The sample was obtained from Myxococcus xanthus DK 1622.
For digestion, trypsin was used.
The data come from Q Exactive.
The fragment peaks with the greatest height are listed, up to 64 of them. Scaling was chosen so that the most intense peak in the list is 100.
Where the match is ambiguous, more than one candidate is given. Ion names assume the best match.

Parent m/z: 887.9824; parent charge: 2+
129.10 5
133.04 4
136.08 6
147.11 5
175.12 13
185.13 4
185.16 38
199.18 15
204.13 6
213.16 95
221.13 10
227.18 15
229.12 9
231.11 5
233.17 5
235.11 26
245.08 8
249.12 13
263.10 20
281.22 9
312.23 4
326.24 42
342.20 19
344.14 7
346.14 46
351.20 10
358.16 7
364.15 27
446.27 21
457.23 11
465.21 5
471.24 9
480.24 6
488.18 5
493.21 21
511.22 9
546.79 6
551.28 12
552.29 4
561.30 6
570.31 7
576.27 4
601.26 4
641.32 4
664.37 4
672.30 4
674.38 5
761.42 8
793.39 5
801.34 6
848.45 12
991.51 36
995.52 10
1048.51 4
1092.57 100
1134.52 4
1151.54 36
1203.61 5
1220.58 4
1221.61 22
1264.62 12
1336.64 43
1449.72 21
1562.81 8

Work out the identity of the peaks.
175.12	y1 +R
446.27	y4 +SAL
561.30	y5 +D
674.38	y6 +L
761.42	y7 +S
848.45	y8 +S
995.52	y9 +F
1092.57	y10 +P
546.79	y10 2+
1221.61	y11 +E
1336.64	y12 +D
1449.72	y13 +L
1562.81	y14 +L
213.16	b2 +VL
326.24	b3 +L
1203.61	y11-H2O
185.16	a2
185.13	int. AL
199.18	int. LL-CO
227.18	int. LL
229.12	int. LD
235.11	int. FS
245.08	int. DE
342.20	int. LLD
358.16	int. LDE
471.24	int. LLDE

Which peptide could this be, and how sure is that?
{"VLLLDEPFSSLDSALR": "almost certain"}
Likely co-fragmented peptide: DFTFIC[Carbamidomethyl]PTEIAEFGK, charge 2, m/z 887.92; its peaks: y1 147.11, y2 204.13, b2 263.10, y3 351.20, b3 364.15, y4 480.24, b4 511.22, y5 551.28, y6 664.37, y9 991.51, y10 1151.54, y11 1264.62